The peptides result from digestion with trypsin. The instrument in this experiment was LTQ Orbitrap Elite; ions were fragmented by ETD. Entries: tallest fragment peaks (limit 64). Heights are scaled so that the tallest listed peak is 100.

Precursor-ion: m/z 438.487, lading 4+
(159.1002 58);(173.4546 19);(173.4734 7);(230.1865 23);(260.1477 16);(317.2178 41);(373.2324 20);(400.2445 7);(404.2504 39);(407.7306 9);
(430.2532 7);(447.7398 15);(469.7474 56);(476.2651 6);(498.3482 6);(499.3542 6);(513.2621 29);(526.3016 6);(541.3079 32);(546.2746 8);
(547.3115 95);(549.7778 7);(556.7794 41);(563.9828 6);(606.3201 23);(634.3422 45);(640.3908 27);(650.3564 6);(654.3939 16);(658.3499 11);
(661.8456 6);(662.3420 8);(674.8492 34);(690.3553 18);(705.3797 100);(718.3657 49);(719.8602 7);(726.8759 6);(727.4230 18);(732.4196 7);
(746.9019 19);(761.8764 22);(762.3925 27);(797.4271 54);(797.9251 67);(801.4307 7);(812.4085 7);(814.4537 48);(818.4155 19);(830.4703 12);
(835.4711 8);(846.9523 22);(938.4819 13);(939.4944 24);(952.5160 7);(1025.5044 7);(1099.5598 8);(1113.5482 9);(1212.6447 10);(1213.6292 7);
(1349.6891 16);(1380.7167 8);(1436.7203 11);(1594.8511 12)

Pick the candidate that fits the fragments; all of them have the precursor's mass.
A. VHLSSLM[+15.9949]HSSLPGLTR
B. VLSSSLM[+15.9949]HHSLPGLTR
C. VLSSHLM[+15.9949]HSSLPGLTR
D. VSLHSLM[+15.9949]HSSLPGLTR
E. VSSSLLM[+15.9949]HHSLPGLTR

It is C, VLSSHLM[+15.9949]HSSLPGLTR. Matched ions (c and z): 24 for A, 20 for B, 29 for C, 26 for D and 14 for E.

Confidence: very high, 99%
Peaks accounted for: 797.9251 (c15++ iso1) | 159.1002 (z1) | 469.7474 (c8++) | 797.4271 (c15++) | 718.3657 (z13++) | 814.4537 (z8) | 556.7794 (c10++) | 317.2178 (c3) | 404.2504 (c4) | 674.8492 (z12++) | 541.3079 (c5) | 513.2621 (c9++) | 640.3908 (z6) | 230.1865 (c2) | 606.3201 (z11++) | 761.8764 (z14++) | 373.2324 (z3) | 746.9019 (c14++) | 818.4155 (z15++) | 690.3553 (c13++) | 727.4230 (z7) | 260.1477 (z2) | 654.3939 (c6) | 938.4819 (c8) | 830.4703 (y8) | 1212.6447 (z11+H) | 407.7306 (z8++) | 662.3420 (c12++ iso1) | 1099.5598 (z10+H) | 549.7778 (z10++) | 952.5160 (z9+H) | 430.2532 (z4) | 801.4307 (c7) | 661.8456 (c12++) | 476.2651 (z9++)